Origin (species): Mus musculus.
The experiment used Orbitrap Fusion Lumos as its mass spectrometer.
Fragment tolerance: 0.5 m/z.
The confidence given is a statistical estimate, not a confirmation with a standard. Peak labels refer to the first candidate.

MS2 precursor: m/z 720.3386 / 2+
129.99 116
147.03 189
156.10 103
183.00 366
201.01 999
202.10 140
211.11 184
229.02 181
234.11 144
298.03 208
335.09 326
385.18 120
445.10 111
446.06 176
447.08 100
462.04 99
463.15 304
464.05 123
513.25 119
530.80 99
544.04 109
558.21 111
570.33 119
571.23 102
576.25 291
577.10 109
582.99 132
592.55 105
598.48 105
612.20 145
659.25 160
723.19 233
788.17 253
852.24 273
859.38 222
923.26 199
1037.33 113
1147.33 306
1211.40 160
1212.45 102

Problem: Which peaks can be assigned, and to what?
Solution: a2 201.01, y3 335.09, y4 463.15, y5 576.25, y7 852.24, y6 723.19, b3-H2O 298.03, y8 923.26, y1 147.03, b2-H2O 211.11, b2 229.02, y4-NH3 446.06, y11 1211.40, y2 234.11, y4 isotope 464.05, b4-H2O 385.18, y1-NH3 129.99, y9 1037.33, y5-H2O 558.21, y4-H2O 445.10, y5 isotope 577.10, y11 isotope 1212.45

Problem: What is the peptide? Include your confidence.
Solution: EVSSNAEM[Oxidation]IQTSK
Assignment confidence: 99%

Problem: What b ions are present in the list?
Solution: b2.